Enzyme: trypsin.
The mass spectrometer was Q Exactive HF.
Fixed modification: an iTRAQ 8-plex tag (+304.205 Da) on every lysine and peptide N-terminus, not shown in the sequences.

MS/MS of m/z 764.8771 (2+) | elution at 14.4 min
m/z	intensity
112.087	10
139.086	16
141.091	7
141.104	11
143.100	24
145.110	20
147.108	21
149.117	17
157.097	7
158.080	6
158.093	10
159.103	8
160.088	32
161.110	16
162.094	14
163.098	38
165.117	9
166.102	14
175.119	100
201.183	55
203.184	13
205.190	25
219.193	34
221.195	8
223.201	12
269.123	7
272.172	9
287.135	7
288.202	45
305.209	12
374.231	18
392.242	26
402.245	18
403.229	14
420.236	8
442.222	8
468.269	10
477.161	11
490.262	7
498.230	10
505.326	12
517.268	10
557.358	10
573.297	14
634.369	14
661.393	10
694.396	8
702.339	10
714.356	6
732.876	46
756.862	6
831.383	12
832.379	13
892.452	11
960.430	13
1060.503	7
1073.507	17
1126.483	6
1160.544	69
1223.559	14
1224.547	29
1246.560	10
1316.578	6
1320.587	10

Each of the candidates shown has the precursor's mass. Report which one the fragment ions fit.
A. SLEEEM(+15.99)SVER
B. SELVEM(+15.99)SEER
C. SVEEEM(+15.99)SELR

A, i.e. SLEEEM(+15.99)SVER.

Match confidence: 99%
Interpreted peaks:
mz,ion
112.087,immonium R-NH3
158.093,y1-NH3
175.119,y1
287.135,y2-NH3
305.209,cleaved tag
392.242,b1
403.229,y3
490.262,y4
505.326,b2
573.297,y5-CH4SO
634.369,b3
702.339,y6-CH4SO
732.876,prec-CH4SO++
831.383,y7-CH4SO
832.379,y7-CH4SO isotope
892.452,b5
960.430,y8-CH4SO
1073.507,y9-CH4SO